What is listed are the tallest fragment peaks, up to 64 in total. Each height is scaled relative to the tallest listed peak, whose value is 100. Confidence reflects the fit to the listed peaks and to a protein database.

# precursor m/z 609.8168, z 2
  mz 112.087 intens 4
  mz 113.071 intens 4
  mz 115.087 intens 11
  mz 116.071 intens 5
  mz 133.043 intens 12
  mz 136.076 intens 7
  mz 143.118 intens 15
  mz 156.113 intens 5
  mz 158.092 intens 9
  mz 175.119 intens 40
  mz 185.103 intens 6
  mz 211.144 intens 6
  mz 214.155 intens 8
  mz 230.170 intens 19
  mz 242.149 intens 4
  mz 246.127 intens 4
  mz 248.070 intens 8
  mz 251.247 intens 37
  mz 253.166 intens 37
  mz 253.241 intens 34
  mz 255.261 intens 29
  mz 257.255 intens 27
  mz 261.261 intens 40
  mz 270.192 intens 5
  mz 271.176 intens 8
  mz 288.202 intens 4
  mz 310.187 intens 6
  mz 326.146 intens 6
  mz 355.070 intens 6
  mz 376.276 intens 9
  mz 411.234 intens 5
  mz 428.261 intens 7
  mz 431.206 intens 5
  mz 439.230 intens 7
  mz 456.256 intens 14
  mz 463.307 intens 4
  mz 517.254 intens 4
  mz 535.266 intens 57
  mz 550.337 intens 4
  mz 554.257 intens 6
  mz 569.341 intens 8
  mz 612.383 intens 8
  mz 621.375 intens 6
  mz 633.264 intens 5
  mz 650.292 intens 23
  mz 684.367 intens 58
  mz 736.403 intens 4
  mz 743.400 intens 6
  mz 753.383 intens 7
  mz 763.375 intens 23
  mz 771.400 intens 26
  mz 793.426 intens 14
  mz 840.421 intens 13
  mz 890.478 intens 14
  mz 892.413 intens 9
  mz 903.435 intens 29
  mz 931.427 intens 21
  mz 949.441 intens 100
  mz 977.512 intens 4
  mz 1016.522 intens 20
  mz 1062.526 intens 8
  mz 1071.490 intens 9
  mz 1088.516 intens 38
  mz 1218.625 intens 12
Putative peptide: LRGEIDSC(+57.02)LR
Probability correct: 0.99
Modifications: carbamidomethylation on C8
Molecular formula: C49H87N17O17S
Calculated mass: 1217.6187 Da
Precursor error: +0.3 ppm
Explained intensity: 60%
Cleavages seen: 8 of 9
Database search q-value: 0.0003
What each peak is: imm R-NH3 at 112.087, imm C(cam) at 133.043, y1-NH3 at 158.092, y1 at 175.119, internal SC(+57.02) at 248.070, b2-NH3 at 253.166, b2 at 270.192, y2-NH3 at 271.176, y2 at 288.202, b3-NH3 at 310.187, a4 at 428.261, y3-NH3 at 431.206, b4-NH3 at 439.230, b4 at 456.256, y4-H2O at 517.254, y4 at 535.266, b5 at 569.341, y5-NH3 at 633.264, y5 at 650.292, b6 at 684.367, a7 at 743.400, b7-H2O at 753.383, y6 at 763.375, b7 at 771.400, y7 at 892.413, a8 at 903.435, b8 at 931.427, y8 at 949.441, y9-NH3 at 1088.516, p at 1218.625

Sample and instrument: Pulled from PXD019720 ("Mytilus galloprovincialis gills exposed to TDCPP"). The sample comes from Mytilus galloprovincialis. The proteins had been digested by trypsin. The data come from LTQ Orbitrap Elite.